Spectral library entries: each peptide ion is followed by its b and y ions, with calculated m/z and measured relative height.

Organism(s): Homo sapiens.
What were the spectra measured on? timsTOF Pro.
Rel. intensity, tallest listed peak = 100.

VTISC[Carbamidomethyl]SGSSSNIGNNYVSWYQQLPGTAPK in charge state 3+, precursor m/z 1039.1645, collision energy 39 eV
315.203	70	y3
473.272	60	y5
570.325	76	y6
683.409	38	y7
688.354	100	y12 2+
792.356	26	b8
811.467	64	y8
879.388	29	b9
939.526	64	y9
961.973	50	y17 2+
966.420	45	b10
1080.463	62	b11
1102.589	19	y10
1193.547	71	b12
1364.611	33	b14

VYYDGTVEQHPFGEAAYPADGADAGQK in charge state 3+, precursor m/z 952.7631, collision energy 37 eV
263.139	47	b2
332.193	100	y3
403.230	51	y4
426.202	49	b3
465.220	73	y10 2+
541.229	56	b4
546.751	61	y11 2+
646.315	46	y7
699.298	81	b6
761.342	35	y8
832.380	56	y9
832.881	58	y17 2+
882.897	79	b16 2+
901.411	60	y18 2+
929.432	74	y10
964.429	35	b17 2+
965.440	49	y19 2+
1029.961	39	y20 2+
1079.495	88	y21 2+
1092.496	94	y11
1130.019	42	y22 2+
1158.530	46	y23 2+
1163.533	40	y12
1192.527	35	b10
1216.043	61	y24 2+
1289.580	45	b11
1297.575	47	y25 2+
1363.612	19	y14
1379.107	48	y26 2+
1420.634	46	y15
1664.755	30	y17

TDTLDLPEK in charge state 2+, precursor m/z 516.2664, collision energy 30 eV
217.082	48	b2
373.208	80	y3
486.292	24	y4
546.241	48	b5
601.319	100	y5
659.325	35	b6
714.403	24	y6
815.451	38	y7
930.478	36	y8

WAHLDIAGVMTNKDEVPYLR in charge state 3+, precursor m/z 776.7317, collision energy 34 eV
395.183	82	b3
508.267	61	b4
510.280	55	y8 2+
548.319	99	y4
567.301	85	y9 2+
617.825	63	y10 2+
623.294	46	b5
647.388	53	y5
736.378	35	b6
776.430	66	y6
796.909	76	y14 2+
853.451	30	y15 2+
864.436	30	b8
890.938	53	b16 2+
891.457	76	y7
910.964	33	y16 2+
963.505	85	b9
967.506	100	y17 2+
1019.552	84	y8
1036.036	82	y18 2+
1133.595	17	y9
1195.593	40	b11
1234.643	39	y10
1464.752	17	y12

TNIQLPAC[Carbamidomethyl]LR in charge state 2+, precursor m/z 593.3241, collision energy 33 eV
570.325	65	b5
616.324	67	y5
667.377	31	b6
729.408	59	y6
857.466	100	y7
970.550	28	y8

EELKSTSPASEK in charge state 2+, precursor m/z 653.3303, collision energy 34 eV
259.092	46	b2
363.187	100	y3
775.383	40	b7
806.389	33	y8
934.484	49	y9
1030.505	82	b10